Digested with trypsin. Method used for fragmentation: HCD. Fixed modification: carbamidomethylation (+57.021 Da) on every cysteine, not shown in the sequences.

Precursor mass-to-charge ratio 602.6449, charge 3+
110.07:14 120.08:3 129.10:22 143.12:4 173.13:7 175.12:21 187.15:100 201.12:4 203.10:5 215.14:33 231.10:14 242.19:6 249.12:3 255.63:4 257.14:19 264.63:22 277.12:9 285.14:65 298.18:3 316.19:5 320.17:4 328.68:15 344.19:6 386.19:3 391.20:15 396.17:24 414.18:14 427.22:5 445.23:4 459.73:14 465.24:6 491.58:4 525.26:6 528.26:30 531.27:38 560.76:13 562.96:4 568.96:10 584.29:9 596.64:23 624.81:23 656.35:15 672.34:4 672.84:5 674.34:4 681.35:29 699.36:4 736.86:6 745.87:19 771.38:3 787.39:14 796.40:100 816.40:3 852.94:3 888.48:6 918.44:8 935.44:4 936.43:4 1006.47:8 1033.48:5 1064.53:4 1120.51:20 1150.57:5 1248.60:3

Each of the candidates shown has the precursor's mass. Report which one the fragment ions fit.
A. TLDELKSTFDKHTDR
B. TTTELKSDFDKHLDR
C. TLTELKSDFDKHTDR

Candidate C. The b and y ions that match come to 16 for A, 4 for B and 25 for C.

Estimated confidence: 99%
Marked peaks: 110.07 -> immonium H; 120.08 -> immonium F; 175.12 -> y_1+; 187.15 -> a_2+; 203.10 -> int TE-CO; 215.14 -> b_2+; 231.10 -> int TE; 242.19 -> int LK; 255.63 -> y_4-H2O++; 264.63 -> y_4++; 298.18 -> b_3-H2O+; 316.19 -> b_3+; 320.17 -> y_5-NH3++; 328.68 -> y_5++; 344.19 -> int LTE; 386.19 -> y_6++; 391.20 -> y_3+; 427.22 -> b_4-H2O+; 445.23 -> b_4+; 459.73 -> y_7++; 528.26 -> y_4+; 531.27 -> y_13+++; 560.76 -> y_9++; 568.96 -> y_14+++; 596.64 -> prec-H2O+++; 624.81 -> y_10++; 656.35 -> y_5+; 672.34 -> y_11-H2O++; 672.84 -> y_11-NH3++; 681.35 -> y_11++; 699.36 -> b_12-H2O++; 736.86 -> y_12-H2O++; 745.87 -> y_12++; 771.38 -> y_6+; 787.39 -> y_13-H2O++; 796.40 -> y_13++; 816.40 -> b_14++; 852.94 -> y_14++; 888.48 -> b_8+; 918.44 -> y_7+; 1033.48 -> y_8+; 1120.51 -> y_9+; 1150.57 -> b_10+; 1248.60 -> y_10+